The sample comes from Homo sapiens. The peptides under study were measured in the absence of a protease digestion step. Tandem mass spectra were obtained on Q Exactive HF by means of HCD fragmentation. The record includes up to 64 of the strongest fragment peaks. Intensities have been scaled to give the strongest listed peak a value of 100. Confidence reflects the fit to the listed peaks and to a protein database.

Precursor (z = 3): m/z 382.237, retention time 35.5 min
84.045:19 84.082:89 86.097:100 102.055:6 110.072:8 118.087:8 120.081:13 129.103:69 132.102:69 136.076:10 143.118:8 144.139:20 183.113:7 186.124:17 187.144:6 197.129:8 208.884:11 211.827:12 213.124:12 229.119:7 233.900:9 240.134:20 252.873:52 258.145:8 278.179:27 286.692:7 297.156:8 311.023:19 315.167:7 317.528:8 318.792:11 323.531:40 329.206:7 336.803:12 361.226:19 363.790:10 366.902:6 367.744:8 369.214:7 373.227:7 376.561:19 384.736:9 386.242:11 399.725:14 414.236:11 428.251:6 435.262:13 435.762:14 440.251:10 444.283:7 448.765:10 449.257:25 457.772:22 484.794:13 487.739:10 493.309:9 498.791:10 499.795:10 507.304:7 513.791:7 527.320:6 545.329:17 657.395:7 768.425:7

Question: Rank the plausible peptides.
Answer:
#1 KEKTLGKEVL - 99%

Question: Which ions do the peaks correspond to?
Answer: 84.045 imm E-H2O, 84.082 imm K-NH3, 86.097 imm L/I, 102.055 imm E, 132.102 y1, 240.134 b2-H2O, 258.145 b2, 297.156 GKE-H2O internal, 315.167 GKE internal, 369.214 b3-NH3, 376.561 p-NH3+++, 384.736 b7-NH3++, 386.242 b3, 414.236 GKEV internal, 428.251 LGKE internal, 444.283 y8++, 448.765 b8-H2O++, 449.257 b8-NH3++, 457.772 b8++, 498.791 b9-NH3++, 499.795 y9-H2O++, 507.304 b9++, 527.320 y5-H2O, 545.329 y5, 657.395 b6